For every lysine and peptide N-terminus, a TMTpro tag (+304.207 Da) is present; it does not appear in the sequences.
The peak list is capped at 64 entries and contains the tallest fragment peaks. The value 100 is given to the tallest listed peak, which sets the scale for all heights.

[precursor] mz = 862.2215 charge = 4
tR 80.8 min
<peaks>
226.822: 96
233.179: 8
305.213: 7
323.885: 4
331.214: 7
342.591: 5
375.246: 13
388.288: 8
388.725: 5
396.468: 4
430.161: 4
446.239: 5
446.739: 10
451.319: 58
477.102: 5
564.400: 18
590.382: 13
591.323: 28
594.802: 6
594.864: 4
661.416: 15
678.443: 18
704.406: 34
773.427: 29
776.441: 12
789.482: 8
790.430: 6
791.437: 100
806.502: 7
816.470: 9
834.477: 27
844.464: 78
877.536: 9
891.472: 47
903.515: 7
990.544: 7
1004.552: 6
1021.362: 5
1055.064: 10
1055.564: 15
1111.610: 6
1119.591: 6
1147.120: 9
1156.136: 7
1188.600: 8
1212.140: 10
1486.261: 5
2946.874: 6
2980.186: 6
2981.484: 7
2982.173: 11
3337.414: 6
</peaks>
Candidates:
1. ATLADDIDSLGGNKELAEM[Oxidation]AQNIK (near certain)
Share of listed intensity explained: 34%
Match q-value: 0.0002
Organism: Bdellovibrio bacteriovorus
Measured neutral mass: 3444.857 Da
Residues the ladder does not order: A1-L3, S9-K14, E18-M19
Interpreted peaks:
<peaks>
226.822: 96 = n/a
233.179: 8 = n/a
305.213: 7 = tag ion
323.885: 4 = n/a
331.214: 7 = y3-NH3 2+
342.591: 5 = n/a
375.246: 13 = n/a
388.288: 8 = n/a
388.725: 5 = n/a
396.468: 4 = n/a
430.161: 4 = n/a
446.239: 5 = n/a
446.739: 10 = n/a
451.319: 58 = y1
477.102: 5 = n/a
564.400: 18 = y2
590.382: 13 = b3
591.323: 28 = n/a
594.802: 6 = n/a
594.864: 4 = n/a
661.416: 15 = b4
678.443: 18 = y3
704.406: 34 = n/a
773.427: 29 = n/a
776.441: 12 = b5
789.482: 8 = y4-NH3
790.430: 6 = n/a
791.437: 100 = n/a
806.502: 7 = y4
816.470: 9 = n/a
834.477: 27 = n/a
844.464: 78 = n/a
877.536: 9 = y5
891.472: 47 = b6
903.515: 7 = n/a
990.544: 7 = b14 2+
1004.552: 6 = b7
1021.362: 5 = n/a
1055.064: 10 = b15 2+
1055.564: 15 = y14-NH3 2+
1111.610: 6 = b16 2+
1119.591: 6 = b8
1147.120: 9 = b17 2+
1156.136: 7 = n/a
1188.600: 8 = b9-H2O
1212.140: 10 = n/a
1486.261: 5 = n/a
2946.874: 6 = n/a
2980.186: 6 = n/a
2981.484: 7 = n/a
2982.173: 11 = n/a
3337.414: 6 = n/a
</peaks>

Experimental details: In terms of species, the sample is from Bdellovibrio bacteriovorus HD100. Sample details: strain: HD100 and K-12 MG1655; material: cell pellet; genotype: wild type; medium: Ca/HEPES buffer. The sample was digested using trypsin. Source instrument: Orbitrap Fusion Lumos.